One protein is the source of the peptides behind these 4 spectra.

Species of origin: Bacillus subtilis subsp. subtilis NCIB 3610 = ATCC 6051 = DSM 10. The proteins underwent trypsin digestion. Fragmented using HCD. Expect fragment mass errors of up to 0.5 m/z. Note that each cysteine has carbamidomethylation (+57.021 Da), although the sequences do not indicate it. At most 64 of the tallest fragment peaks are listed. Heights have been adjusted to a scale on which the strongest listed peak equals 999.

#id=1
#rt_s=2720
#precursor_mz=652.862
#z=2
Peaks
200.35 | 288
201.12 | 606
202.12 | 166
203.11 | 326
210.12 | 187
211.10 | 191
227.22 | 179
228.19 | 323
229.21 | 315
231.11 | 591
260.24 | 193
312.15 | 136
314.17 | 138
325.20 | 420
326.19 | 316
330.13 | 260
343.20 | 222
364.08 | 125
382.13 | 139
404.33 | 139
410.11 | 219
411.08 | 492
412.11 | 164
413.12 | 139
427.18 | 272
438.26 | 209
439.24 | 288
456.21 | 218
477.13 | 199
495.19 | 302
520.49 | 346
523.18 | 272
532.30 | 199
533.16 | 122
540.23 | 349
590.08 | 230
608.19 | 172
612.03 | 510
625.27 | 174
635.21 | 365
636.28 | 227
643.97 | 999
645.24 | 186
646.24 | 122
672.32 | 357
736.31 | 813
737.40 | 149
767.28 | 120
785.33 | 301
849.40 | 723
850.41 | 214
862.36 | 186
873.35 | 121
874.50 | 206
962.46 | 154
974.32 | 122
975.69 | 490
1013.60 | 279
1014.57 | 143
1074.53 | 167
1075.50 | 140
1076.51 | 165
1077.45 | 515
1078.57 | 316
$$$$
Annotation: 260.24 = y2 | 520.49 = y4 | 635.21 = y5 | 736.31 = y6 | 849.40 = y7 | 962.46 = y8 | 1077.45 = y9 | 228.19 = b2 | 343.20 = b3 | 456.21 = b4 | 785.33 = b7 | 210.12 = b2-H2O | 211.10 = b2-NH3 | 325.20 = b3-H2O | 438.26 = b4-H2O | 439.24 = b4-NH3 | 767.28 = b7-H2O | 643.97 = prec-H2O 2+ | 737.40 = y6 iso1 | 850.41 = y7 iso1 | 1078.57 = y9 iso1
First choice: QVDIITDM(+15.99)LIK
Estimated probability: 0.99

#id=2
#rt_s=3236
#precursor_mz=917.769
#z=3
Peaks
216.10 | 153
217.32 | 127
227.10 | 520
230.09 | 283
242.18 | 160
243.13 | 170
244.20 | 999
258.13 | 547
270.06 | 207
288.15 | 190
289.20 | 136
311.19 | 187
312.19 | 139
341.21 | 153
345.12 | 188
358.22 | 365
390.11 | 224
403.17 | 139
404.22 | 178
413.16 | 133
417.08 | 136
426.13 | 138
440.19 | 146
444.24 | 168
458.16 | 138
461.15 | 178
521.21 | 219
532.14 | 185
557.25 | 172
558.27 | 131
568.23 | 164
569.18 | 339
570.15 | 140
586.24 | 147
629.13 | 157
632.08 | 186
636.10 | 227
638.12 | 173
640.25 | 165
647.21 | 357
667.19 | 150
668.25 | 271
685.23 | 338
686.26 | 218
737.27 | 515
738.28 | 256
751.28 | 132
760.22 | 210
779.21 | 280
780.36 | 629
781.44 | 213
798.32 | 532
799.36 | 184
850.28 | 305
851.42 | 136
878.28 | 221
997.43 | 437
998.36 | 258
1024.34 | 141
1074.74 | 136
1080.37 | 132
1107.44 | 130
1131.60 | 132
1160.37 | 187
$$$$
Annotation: 244.20 = y2 | 358.22 = y3 | 521.21 = y4 | 636.10 = y5 | 737.27 = y6 | 850.28 = y7 | 997.43 = y8 | 242.18 = b2 | 586.24 = b5 | 685.23 = b6 | 798.32 = b7 | 1024.34 = b9 | 227.10 = y2-NH3 | 341.21 = y3-NH3 | 311.19 = b3-H2O | 440.19 = b4-NH3 | 568.23 = b5-H2O | 569.18 = b5-NH3 | 667.19 = b6-H2O | 668.25 = b6-NH3 | 780.36 = b7-H2O | 878.28 = b15 2+ or b8-NH3 | 570.15 = b5-NH3 iso1 | 738.28 = y6 iso1 | 781.44 = b7-H2O iso1 | 799.36 = b7 iso1 | 851.42 = y7 iso1 | 998.36 = y8 iso1
First choice: QLSQEVIPEYAADYM(+15.99)FITDYNPK
Estimated probability: 0.99

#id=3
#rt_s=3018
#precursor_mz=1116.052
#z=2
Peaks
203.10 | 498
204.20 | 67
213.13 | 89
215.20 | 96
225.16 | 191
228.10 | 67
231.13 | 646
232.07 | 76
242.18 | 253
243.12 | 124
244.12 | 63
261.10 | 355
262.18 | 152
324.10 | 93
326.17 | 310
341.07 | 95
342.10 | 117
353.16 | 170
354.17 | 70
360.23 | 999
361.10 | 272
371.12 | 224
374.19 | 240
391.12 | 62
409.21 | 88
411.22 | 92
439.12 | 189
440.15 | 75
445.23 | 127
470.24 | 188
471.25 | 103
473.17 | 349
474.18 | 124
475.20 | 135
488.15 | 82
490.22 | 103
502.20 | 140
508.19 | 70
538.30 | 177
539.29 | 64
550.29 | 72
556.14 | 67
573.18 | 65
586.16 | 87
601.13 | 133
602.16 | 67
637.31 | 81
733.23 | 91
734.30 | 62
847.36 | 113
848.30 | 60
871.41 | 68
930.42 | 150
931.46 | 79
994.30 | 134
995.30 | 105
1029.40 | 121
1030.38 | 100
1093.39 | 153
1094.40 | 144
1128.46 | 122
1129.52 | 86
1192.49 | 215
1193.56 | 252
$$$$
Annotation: 475.20 = y4 | 733.23 = y6 | 847.36 = y7 | 994.30 = y8 | 1093.39 = y9 | 1192.49 = y10 | 231.13 = b2 | 360.23 = b3 | 473.17 = b4 | 601.13 = b5 | 586.16 = y5-H2O | 213.13 = b2-H2O | 342.10 = b3-H2O | 203.10 = a2 | 445.23 = a4 | 573.18 = a5 | 474.18 = b4 iso1 | 602.16 = b5 iso1 | 848.30 = y7 iso1 | 995.30 = y8 iso1
First choice: VMELQPDLIVVM(+15.99)NEENVDK
Estimated probability: 0.99

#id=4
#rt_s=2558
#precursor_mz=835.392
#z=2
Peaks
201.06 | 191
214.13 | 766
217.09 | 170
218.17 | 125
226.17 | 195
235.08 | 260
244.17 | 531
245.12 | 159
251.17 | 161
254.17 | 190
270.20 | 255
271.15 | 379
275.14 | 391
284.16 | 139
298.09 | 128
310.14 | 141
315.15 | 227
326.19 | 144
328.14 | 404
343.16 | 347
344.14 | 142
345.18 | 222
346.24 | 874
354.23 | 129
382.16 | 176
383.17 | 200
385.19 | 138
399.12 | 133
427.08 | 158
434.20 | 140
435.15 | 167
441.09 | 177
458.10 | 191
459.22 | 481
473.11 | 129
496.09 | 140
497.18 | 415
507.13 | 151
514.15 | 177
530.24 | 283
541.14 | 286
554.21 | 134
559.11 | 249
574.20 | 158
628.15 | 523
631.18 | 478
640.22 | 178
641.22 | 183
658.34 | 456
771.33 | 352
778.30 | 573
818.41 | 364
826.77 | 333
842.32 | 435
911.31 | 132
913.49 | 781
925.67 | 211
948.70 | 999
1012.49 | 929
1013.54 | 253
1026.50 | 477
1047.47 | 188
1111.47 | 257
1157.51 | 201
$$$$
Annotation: 218.17 = y2 | 275.14 = y3 | 346.24 = y4 | 459.22 = y5 | 574.20 = y6 | 778.30 = y8 | 1012.49 = y10 | 1111.47 = y11 | 214.13 = b2 | 343.16 = b3 | 458.10 = b4 | 559.11 = b5 | 658.34 = b6 | 201.06 = y2-NH3 | 328.14 = y4-H2O | 326.19 = b3-NH3 | 441.09 = b4-NH3 | 541.14 = b5-H2O | 640.22 = b6-H2O | 641.22 = b6-NH3 | 315.15 = a3 | 1013.54 = y10 iso1
First choice: NVEDTVSM(+15.99)FGDIAGAK
Estimated probability: 0.99

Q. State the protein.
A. Iron(3+)-hydroxamate-binding protein YxeB (yxeB, P54941).

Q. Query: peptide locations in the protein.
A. VMELQPDLIVVMNEENVDK (107-125), NVEDTVSMFGDIAGAK (142-157), QLSQEVIPEYAADYMFITDYNPK (237-259), QVDIITDMLIK (304-314).

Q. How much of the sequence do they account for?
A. 69 of 321 amino acid residues (21%).